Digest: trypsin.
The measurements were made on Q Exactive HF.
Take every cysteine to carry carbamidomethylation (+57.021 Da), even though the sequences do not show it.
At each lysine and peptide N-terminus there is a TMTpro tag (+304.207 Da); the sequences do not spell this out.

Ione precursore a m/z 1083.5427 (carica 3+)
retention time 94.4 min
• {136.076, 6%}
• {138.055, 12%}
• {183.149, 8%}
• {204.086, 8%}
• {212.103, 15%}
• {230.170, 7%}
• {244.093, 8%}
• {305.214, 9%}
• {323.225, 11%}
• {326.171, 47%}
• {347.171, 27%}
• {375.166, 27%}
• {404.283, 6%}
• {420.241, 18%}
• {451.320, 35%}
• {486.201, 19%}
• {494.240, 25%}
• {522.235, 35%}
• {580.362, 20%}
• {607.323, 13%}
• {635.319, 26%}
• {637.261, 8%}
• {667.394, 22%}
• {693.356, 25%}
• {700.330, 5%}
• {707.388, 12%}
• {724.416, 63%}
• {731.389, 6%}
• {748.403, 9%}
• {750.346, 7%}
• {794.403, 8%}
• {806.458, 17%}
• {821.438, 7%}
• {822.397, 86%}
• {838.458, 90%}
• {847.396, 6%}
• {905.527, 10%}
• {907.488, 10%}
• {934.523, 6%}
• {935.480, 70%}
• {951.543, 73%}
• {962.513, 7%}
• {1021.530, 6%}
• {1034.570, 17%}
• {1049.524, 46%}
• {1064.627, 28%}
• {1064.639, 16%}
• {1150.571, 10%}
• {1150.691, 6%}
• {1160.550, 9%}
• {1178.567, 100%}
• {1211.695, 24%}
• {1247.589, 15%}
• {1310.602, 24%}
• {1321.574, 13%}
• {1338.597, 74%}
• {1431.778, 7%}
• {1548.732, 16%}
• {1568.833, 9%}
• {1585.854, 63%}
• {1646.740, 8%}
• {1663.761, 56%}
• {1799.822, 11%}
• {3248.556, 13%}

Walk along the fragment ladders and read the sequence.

Precursor record: m/z 1083.5427 | charge 3+ | neutral mass 3247.606 Da.

Starting from water plus a proton (19.018), the y series reads from the C-terminus:
y1 451.320: +432.302 = K(+304.21)
y2 580.362: +129.042 = E
y3 667.394: +87.032 = S
y4 724.416: +57.022 = G
y5 838.458: +114.042 = N
y6 951.543: +113.085 = L/I
y7 1064.627: +113.084 = L/I
y8 1211.695: +147.068 = F
y10 1431.778: +220.083 = perhaps G + Y (order unknown)
y12 1585.854: +154.076 = perhaps G + P (order unknown)
Delta mass, final y ion to intact peptide (MH+): 1662.76 = an unread stretch

b ions, from the N-terminus, starting at a proton (1.007):
b1 420.241: +419.234 = D with the terminal +304.21
b3 693.356: +273.115 = perhaps C(+57.02) + L/I, or S + W (order unknown)
b4 822.397: +129.041 = E
b5 935.480: +113.083 = L/I
b6 1049.524: +114.044 = N
b7 1178.567: +129.043 = E
b8 1338.597: +160.030 = C(+57.02)
b10 1548.732: +210.135 = perhaps L/I + P (order unknown)
b11 1663.761: +115.029 = D

Sequence with mass gaps: D{273.115}ELNEC{210.135}D{154.076}{220.083}FLLNGSEK. Any L could be I.

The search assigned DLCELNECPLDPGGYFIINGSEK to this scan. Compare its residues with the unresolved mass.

273.115 Da is LC[Carbamidomethyl], whose residues add up to 273.115.
210.135 Da is PL, whose residues add up to 210.137.
154.076 Da is PG, whose residues add up to 154.074.
220.083 Da is GY, whose residues add up to 220.085.
Calculated mass 3247.603 Da; observed 3247.606 Da.

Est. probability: 99%
Fragment matches: 136.076 is Y immonium, 212.103 is internal-PGG, 244.093 is internal-NE, 305.214 is whole tag, 326.171 is internal-PLD, 375.166 is internal-PGGY, 420.241 is b1, 451.320 is y1, 486.201 is internal-CPLD, 522.235 is internal-PGGYF, 580.362 is y2, 635.319 is internal-PGGYFI, 667.394 is y3, 693.356 is b3, 707.388 is y4-NH3, 724.416 is y4, 794.403 is a4, 821.438 is y5-NH3, 822.397 is b4, 838.458 is y5, 907.488 is y14²⁺, 934.523 is y6-NH3, 935.480 is b5, 951.543 is y6, 1021.530 is a6, 1049.524 is b6, 1064.627 is y7, 1150.571 is a7, 1160.550 is b7-H2O, 1178.567 is b7, 1211.695 is y8, 1310.602 is a8, 1321.574 is b8-NH3, 1338.597 is b8, 1431.778 is y10, 1548.732 is b10, 1568.833 is y12-NH3, 1585.854 is y12, 1646.740 is b11-NH3, 1663.761 is b11, 1799.822 is b13-H2O